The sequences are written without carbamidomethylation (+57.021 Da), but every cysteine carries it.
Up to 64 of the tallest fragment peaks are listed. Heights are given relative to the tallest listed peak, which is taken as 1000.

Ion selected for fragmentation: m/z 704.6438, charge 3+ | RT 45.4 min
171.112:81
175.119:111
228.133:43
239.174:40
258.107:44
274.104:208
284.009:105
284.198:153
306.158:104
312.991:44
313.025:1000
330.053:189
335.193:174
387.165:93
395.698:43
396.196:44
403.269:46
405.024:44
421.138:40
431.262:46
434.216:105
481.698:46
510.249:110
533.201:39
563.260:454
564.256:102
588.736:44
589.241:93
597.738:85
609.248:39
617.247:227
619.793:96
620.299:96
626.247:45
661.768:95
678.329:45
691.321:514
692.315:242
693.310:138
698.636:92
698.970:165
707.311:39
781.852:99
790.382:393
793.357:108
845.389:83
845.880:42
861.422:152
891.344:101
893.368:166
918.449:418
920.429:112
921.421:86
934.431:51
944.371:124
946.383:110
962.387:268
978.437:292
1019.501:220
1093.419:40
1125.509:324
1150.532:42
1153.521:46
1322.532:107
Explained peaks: 175.119 y1 | 306.158 y2 | 434.216 y3 | 563.260 y4 | 691.321 y5 | 790.382 y6 | 395.698 y6(2+) | 861.422 y7 | 918.449 y8 | 1019.501 y9 | 510.249 y9(2+) | 1150.532 y10 | 274.104 b3 | 421.138 b4 | 891.344 b10 | 962.387 b11 | 1093.419 b12 | 1322.532 b15 | 944.371 b11-H2O | 698.636 parent-H2O(3+) | 698.970 parent-NH3(3+) | 171.112 internal-GL | 228.133 internal-VQ | 258.107 internal-QE | 396.196 y6(2+) 13C
Proposed peptides:
- SGEM[Oxidation]GAGDGLAMTGAVQEQMR (prob. 0.99)
Mods: oxidation on M4
Chemical formula: C82H138N26O33S3
Calculated mass: 2110.9082 Da
Precursor mass error: +0.7 ppm
Intensity explained: 45%
Source protein: CDC42 small effector protein 1 (CDC42SE1, Q9NRR8)
Residues: 44-64
Species: Homo sapiens

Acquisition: The specimen is from Homo sapiens. Method used for fragmentation: HCD.